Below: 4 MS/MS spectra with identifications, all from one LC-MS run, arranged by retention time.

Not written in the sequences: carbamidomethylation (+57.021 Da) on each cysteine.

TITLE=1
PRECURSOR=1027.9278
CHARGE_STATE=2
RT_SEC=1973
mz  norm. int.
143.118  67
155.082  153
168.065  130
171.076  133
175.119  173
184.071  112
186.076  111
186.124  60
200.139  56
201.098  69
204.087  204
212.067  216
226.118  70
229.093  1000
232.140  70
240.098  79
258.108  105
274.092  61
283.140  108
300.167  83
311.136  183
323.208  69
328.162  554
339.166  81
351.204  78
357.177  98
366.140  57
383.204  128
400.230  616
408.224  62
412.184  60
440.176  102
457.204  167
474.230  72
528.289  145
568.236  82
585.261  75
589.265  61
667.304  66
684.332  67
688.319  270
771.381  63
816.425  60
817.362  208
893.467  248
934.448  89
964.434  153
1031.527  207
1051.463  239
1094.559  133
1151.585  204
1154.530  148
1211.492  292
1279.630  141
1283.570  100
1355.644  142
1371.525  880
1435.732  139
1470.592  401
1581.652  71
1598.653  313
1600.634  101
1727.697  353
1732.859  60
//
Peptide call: NNVEQVCCSFECQPARG
Estimated probability: 99%
Error: +0.3 ppm; Measured neutral mass: 2053.841 Da
Annotation:
* 201.098 = a2+
* 212.067 = b2-NH3+
* 226.118 = QP internal
* 229.093 = b2+
* 232.140 = y2+
* 240.098 = EQ-H2O internal
* 258.108 = EQ internal
* 300.167 = a3+
* 311.136 = b3-NH3+
* 328.162 = b3+
* 339.166 = VEQ-H2O internal
* 357.177 = VEQ internal
* 383.204 = y4-NH3+
* 400.230 = y4+
* 440.176 = b4-NH3+
* 457.204 = b4+
* 528.289 = y5+
* 568.236 = b5-NH3+
* 585.261 = b5+
* 667.304 = b6-NH3+
* 684.332 = b6+
* 688.319 = y6+
* 817.362 = y7+
* 964.434 = y8+
* 1051.463 = y9+
* 1211.492 = y10+
* 1371.525 = y11+
* 1470.592 = y12+
* 1598.653 = y13+
* 1727.697 = y14+

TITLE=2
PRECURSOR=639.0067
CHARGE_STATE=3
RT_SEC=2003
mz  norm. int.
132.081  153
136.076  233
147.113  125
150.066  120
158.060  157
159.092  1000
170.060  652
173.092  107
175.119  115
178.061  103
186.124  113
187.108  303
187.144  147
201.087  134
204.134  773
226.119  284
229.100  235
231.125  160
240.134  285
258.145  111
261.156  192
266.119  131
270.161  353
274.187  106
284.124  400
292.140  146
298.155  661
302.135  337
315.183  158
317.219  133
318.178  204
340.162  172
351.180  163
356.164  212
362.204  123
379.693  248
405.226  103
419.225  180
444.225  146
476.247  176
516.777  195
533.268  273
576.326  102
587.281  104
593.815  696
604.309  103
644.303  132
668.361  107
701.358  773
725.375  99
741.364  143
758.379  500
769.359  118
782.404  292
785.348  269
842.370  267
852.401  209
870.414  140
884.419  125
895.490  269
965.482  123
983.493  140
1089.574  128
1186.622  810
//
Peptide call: WKEATIPGHLNSYTIKG
Estimated probability: 99%
Error: -0.9 ppm; Measured neutral mass: 1913.998 Da
Annotation:
* 136.076 = imm Y
* 159.092 = imm W
* 186.124 = y2-H2O+
* 187.108 = y2-NH3+
* 204.134 = y2+
* 284.124 = EAT-H2O internal
* 292.140 = PGH internal
* 298.155 = b2-NH3+
* 302.135 = EAT internal
* 315.183 = b2+
* 317.219 = y3+
* 405.226 = IPGH internal
* 444.225 = b3+
* 516.777 = y9++
* 593.815 = y11++
* 668.361 = y6+
* 782.404 = y7+
* 895.490 = y8+
* 1089.574 = y10+
* 1186.622 = y11+

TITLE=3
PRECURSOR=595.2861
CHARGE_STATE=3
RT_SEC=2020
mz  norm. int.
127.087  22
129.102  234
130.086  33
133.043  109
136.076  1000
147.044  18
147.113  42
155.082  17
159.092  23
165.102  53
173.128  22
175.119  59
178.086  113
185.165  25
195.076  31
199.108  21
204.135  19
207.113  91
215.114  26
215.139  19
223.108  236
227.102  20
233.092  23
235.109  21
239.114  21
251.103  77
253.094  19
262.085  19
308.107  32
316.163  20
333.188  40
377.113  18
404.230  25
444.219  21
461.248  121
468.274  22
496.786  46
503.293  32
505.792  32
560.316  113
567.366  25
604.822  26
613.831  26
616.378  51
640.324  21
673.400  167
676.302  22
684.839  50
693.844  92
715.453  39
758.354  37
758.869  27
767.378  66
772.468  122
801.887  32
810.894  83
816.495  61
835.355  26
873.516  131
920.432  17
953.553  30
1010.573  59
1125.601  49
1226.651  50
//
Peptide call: YSFCTDHTVLVQTRG
Estimated probability: 99%
Error: +0.3 ppm; Measured neutral mass: 1782.836 Da
Annotation:
* 133.043 = imm C(cam)
* 136.076 = imm Y
* 207.113 = SF-CO internal
* 215.114 = y2-NH3+
* 223.108 = a2+
* 233.092 = b2-H2O+
* 235.109 = SF internal
* 239.114 = HT internal
* 251.103 = b2+
* 253.094 = DH internal
* 262.085 = CT internal
* 308.107 = FC internal
* 316.163 = y3-NH3+
* 333.188 = y3+
* 377.113 = CTD internal
* 444.219 = y4-NH3+
* 461.248 = y4+
* 496.786 = y9-H2O++
* 505.792 = y9++
* 560.316 = y5+
* 604.822 = y11-H2O++
* 613.831 = y11++
* 673.400 = y6+
* 684.839 = y12-H2O++
* 693.844 = y12++
* 758.869 = y13-NH3++
* 767.378 = y13++
* 772.468 = y7+
* 801.887 = y14-H2O++
* 810.894 = y14++
* 873.516 = y8+
* 1010.573 = y9+
* 1125.601 = y10+
* 1226.651 = y11+

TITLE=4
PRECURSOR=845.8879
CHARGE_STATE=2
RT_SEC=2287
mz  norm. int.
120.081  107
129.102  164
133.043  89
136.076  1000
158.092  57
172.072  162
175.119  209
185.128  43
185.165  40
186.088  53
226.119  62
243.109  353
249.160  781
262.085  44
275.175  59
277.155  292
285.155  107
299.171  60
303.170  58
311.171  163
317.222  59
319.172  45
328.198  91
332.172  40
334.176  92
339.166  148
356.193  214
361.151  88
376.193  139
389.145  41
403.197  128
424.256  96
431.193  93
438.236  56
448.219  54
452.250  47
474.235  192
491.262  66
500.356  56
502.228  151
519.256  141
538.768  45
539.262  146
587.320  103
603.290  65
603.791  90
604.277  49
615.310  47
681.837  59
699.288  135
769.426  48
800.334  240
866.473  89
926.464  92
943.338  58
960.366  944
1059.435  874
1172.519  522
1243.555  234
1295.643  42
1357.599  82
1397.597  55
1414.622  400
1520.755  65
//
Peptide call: YLGNALVCTCYGGSR
Estimated probability: 99%
Error: +0.6 ppm; Measured neutral mass: 1689.761 Da
Annotation:
* 133.043 = imm C(cam)
* 136.076 = imm Y
* 158.092 = y1-NH3+
* 172.072 = GN internal
* 175.119 = y1+
* 185.128 = AL internal
* 186.088 = NA internal
* 243.109 = GNA internal
* 249.160 = a2+
* 262.085 = CT internal
* 277.155 = b2+
* 285.155 = LGN internal
* 299.171 = NAL internal
* 319.172 = y3+
* 334.176 = b3+
* 356.193 = LGNA internal
* 361.151 = VCT internal
* 376.193 = y4+
* 431.193 = b4-NH3+
* 448.219 = b4+
* 474.235 = LVCT internal
* 491.262 = a5+
* 502.228 = b5-NH3+
* 519.256 = b5+
* 539.262 = y5+
* 615.310 = b6-NH3+
* 699.288 = y6+
* 800.334 = y7+
* 943.338 = y8-NH3+
* 960.366 = y8+
* 1059.435 = y9+
* 1172.519 = y10+
* 1243.555 = y11+
* 1357.599 = y12+
* 1397.597 = y13-NH3+
* 1414.622 = y13+

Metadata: The origin of the sample is Homo sapiens. Fragmented by HCD.